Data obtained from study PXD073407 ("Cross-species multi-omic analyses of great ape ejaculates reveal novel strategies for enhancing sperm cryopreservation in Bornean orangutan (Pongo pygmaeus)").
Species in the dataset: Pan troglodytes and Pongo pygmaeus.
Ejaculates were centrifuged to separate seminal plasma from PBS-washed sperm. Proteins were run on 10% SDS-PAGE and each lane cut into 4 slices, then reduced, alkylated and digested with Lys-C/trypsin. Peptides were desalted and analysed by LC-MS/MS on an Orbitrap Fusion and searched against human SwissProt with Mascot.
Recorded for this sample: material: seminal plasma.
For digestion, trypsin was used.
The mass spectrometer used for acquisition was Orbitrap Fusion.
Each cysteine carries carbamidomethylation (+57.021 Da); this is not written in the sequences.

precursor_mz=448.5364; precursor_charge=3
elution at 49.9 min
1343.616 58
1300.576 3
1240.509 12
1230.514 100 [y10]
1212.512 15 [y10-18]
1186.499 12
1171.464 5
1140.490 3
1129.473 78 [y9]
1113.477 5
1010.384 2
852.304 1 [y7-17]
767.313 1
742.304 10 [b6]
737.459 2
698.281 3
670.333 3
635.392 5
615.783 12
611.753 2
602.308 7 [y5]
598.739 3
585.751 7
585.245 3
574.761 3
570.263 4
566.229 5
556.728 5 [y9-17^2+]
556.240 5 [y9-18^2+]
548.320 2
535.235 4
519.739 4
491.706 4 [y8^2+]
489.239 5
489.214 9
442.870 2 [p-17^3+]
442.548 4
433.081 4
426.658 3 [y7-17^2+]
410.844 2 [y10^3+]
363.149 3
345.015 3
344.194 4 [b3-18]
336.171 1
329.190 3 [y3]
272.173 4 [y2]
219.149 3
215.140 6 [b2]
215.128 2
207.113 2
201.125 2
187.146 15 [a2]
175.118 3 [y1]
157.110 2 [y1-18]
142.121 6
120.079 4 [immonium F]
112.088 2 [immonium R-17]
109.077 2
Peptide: LTFINDLCGPR with a calcium ion in place of two protons (+37.947 Da); the site is not settled
Confidence in the match: fairly high
Observed mass: 1342.587 Da